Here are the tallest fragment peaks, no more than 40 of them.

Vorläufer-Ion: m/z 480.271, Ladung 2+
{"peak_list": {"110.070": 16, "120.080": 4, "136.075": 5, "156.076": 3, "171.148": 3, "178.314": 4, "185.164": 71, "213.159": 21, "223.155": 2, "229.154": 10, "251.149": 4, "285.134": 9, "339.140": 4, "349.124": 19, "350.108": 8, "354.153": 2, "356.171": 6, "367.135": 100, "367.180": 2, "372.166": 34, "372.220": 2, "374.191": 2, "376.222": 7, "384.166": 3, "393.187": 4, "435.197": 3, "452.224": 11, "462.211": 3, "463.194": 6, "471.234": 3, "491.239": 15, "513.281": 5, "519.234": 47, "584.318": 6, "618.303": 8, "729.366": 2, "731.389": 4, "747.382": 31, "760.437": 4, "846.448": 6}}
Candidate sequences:
#1 LVYAHFPI (99%)
Monoisotopic mass: 958.5276 Da; Backbone bonds with an ion: 6 of 7; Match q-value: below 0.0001; Precursor neutral mass: 958.527 Da; Residues whose order the peaks leave open: P7-I8
Annotation: [(110.07, "imm. H"), (120.08, "imm. F"), (136.08, "imm. Y"), (185.16, "a2"), (213.16, "b2"), (229.15, "y2"), (356.17, "internal-AHF"), (372.17, "internal-YAH"), (374.19, "y6++"), (376.22, "b3"), (471.23, "internal-VYAH"), (513.28, "y4"), (519.23, "internal-YAHF"), (584.32, "b5"), (731.39, "b6"), (747.38, "y6"), (846.45, "y7")]

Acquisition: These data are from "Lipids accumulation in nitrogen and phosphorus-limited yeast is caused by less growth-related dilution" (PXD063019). Species in the dataset: Yarrowia lipolytica and Rhodotorula toruloides. Recorded for this sample: strain: IFO0880; material: cells; method: label-free data-dependent acquisition, Orbitrap Fusion Lumos. The peptides come from proteins digested with trypsin. MS/MS fragmentation: HCD.